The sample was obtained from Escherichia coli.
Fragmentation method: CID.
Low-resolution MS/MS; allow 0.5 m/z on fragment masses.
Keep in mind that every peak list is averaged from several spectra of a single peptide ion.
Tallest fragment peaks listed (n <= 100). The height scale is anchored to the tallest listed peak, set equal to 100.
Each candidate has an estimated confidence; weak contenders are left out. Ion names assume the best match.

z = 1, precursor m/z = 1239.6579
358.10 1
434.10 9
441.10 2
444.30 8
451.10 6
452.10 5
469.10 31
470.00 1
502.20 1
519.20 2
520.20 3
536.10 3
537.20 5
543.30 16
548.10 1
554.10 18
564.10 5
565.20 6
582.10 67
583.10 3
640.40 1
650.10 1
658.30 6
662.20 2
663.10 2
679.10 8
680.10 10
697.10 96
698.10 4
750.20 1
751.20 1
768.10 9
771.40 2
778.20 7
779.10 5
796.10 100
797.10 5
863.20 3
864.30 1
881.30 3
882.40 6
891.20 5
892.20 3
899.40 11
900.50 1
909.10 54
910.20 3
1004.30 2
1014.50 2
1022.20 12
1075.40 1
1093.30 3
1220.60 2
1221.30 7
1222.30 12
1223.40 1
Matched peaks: y5 543.30, y6 658.30, y8 899.40, b4 469.10, b5 582.10, b6 697.10, b7 796.10, b8 909.10, b9 1022.20, b5-H2O 564.10, b6-H2O 679.10, b7-H2O 778.20, a5 554.10, a7 768.10, b4 13C 470.00, b5 13C 583.10, b6 13C 698.10, b7 13C 797.10, y8 13C 900.50, b8 13C 910.20
Best hit: Q(-17.03)NDQIDVLLAK (99%)
PTMs: cyclisation to pyroglutamate on Q1 | Chemical formula: C54H90N14O19 | Calculated monoisotopic mass: 1238.6507 Da | Source protein: D-galactose/methyl-galactoside binding periplasmic protein MglB (mglB, P0AEE5) | Location: 71-81